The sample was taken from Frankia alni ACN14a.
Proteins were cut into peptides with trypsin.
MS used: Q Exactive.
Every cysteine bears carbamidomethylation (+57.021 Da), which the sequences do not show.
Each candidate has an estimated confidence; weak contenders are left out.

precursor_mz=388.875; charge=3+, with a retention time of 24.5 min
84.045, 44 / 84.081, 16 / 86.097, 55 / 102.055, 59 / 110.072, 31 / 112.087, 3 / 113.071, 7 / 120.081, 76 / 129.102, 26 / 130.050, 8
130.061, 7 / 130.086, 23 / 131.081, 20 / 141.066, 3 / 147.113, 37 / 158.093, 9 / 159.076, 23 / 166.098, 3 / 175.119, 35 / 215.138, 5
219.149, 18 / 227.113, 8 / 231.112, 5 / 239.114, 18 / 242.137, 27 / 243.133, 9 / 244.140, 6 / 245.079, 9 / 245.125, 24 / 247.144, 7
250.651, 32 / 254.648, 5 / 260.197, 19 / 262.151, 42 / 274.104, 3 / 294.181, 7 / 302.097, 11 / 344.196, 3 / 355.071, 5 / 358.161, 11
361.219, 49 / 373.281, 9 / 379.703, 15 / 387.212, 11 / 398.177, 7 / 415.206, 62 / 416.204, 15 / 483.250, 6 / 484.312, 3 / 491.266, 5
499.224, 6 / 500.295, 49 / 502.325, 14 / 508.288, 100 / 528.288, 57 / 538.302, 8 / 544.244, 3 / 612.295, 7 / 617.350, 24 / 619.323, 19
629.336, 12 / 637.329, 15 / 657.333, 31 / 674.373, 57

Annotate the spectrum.
175.119 y1, 262.151 y2, 361.219 y3, 508.288 y4, 254.648 y4++, 637.329 y5, 244.140 b2, 415.206 b4, 528.288 b5, 657.333 b6, 158.093 y1-NH3, 245.125 y2-NH3, 344.196 y3-NH3, 491.266 y4-NH3, 619.323 y5-H2O, 227.113 b2-NH3, 398.177 b4-NH3, 387.212 a4, 500.295 a5, 629.336 a6, 215.138 internal-LE-CO, 219.149 internal-FV-CO, 243.133 internal-LE, 247.144 internal-FV, 84.045 imm. E-H2O, 86.097 imm. L/I, 102.055 imm. E, 112.087 imm. R-NH3, 120.081 imm. F

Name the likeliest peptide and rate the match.
#1 SRGNLEFVSR	0.99
Probably co-isolated: TGDELLK/2 at m/z 388.21, with 147.113 y1, 159.076 b2, 260.197 y2, 274.104 b3, 373.281 y3, 502.325 y4, 617.350 y5, 674.373 y6